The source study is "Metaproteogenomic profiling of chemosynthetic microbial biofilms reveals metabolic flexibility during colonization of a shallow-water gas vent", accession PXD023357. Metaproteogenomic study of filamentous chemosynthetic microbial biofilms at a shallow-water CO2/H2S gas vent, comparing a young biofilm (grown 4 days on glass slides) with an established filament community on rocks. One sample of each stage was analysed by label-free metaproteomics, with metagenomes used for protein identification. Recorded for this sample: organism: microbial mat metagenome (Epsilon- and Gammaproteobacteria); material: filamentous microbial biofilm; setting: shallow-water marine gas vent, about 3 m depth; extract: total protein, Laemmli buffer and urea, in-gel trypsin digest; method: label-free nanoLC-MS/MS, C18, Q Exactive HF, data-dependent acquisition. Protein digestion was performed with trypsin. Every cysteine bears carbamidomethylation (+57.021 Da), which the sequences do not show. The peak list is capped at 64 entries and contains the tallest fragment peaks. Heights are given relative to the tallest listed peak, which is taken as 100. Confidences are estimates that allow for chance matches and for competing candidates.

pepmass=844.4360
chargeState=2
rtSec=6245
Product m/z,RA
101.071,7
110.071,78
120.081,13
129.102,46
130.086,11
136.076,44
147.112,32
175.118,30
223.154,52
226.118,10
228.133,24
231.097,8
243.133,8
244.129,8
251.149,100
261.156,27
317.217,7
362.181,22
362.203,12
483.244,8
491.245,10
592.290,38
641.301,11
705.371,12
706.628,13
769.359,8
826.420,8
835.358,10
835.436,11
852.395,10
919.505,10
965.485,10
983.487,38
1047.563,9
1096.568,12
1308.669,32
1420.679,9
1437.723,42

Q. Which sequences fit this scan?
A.
1. HLENFQTIITETNK, probability 99%

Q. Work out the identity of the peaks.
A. y1 (147.112); y2 (261.156); y3 (362.203); y4 (491.245); y5 (592.290); y6 (705.371); y8 (919.505); y9 (1047.563); y11 (1308.669); y12 (1437.723); b2 (251.149); b5 (641.301); b6 (769.359); b8 (983.487); b9 (1096.568); y1-18 (129.102); y1-17 (130.086); y2-17 (244.129); y12-17 (1420.679); b3-18 (362.181); b7-18 (852.395); b8-18 (965.485); b8-18(2+) (483.244); a2 (223.154); precursor-18(2+) (835.436); internal TE (231.097); internal LE (243.133); imm Q (101.071); imm H (110.071); imm F (120.081)